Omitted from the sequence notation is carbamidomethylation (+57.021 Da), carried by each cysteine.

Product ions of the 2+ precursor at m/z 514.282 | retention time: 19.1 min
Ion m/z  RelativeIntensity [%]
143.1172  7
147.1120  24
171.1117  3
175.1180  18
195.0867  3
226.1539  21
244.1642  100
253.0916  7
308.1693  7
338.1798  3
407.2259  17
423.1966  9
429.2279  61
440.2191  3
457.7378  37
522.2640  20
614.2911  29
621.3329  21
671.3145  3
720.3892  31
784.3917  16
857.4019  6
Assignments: 147.1120 [y1 +K], 244.1642 [y2 +P], 407.2259 [y3 +Y], 720.3892 [y6 +DVV], 429.2279 [y7++ +H], 457.7378 [y8++ +G], 171.1117 [b2 +LG], 308.1693 [b3 +H], 423.1966 [b4 +D], 522.2640 [b5 +V], 621.3329 [b6 +V], 784.3917 [b7 +Y], 226.1539 [y2-H2O], 143.1172 [a2], 195.0867 [int(GH)], 253.0916 [int(HD)]
Hits:
1. LGHDVVYPK (very strong, 99%)
Monoisotopic mass: 1026.5498 Da | Matched intensity: 86% | Backbone bonds with an ion: 8 of 8 | Measured neutral mass: 1026.549 Da | Order taken from the database: none

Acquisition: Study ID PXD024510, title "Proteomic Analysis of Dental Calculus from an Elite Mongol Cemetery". Sample conditions: organism: Homo sapiens; material: dental calculus (archaeological); extract: SP3 protein extraction, trypsin digest. Protease: trypsin. Run on Q Exactive.